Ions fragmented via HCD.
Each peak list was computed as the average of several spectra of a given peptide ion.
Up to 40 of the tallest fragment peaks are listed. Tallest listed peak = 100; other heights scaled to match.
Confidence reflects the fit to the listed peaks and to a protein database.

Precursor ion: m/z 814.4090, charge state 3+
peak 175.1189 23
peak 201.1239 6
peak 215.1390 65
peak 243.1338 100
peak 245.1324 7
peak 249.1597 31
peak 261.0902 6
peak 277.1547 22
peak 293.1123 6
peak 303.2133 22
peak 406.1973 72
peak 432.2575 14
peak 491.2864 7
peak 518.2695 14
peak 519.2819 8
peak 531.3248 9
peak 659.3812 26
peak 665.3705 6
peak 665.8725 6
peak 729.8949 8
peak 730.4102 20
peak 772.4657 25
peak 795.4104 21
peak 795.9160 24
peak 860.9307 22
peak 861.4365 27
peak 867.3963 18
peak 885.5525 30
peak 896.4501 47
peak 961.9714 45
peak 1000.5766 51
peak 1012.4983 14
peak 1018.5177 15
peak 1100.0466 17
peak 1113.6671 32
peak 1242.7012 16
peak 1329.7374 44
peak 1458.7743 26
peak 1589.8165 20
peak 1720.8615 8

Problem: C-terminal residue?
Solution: R, arginine.

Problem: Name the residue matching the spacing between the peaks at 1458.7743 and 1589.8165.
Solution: The difference is 131.0422, which corresponds to methionine (M), residue mass 131.0405.

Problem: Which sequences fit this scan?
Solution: LEYLMAMMESEIDLLQVEKR 99%

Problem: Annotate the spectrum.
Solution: 243.1338 b2; 406.1973 b3; 215.1390 a2; 1000.5766 y8; 896.4501 y15++; 961.9714 y16++; 1329.7374 y11; 1113.6671 y9; 249.1597 internal-YL-CO; 885.5525 y7; 861.4365 y14++ isotope; 659.3812 y5; 1458.7743 y12; 772.4657 y6; 795.9160 y13++ isotope; 175.1189 y1; 303.2133 y2; 277.1547 internal-YL; 860.9307 y14++; 795.4104 y13++; 1589.8165 y13; 1100.0466 y18++; 1242.7012 y10; 1018.5177 y17++; 432.2575 y3; 531.3248 y4; 519.2819 b4; 729.8949 y12++; 1720.8615 y14; 245.1324 internal-LM; 491.2864 a4; 293.1123 internal-EY; 665.8725 y11++ isotope; 261.0902 internal-ME; 665.3705 y11++

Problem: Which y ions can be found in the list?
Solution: y1, y2, y3, y4, y5, y6, y7, y8, y9, y10, y11, y12, y13, y14, y15, y16, y17 and y18.

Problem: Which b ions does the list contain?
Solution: b2, b3 and b4.

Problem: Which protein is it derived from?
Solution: Lon protease (lon, P0A9M0), residues 193 to 212.

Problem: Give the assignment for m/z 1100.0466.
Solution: The ion at m/z 1100.0466 is y18++, corresponding to the last 18 residues (YLMAMMESEIDLLQVEKR), charge 2+.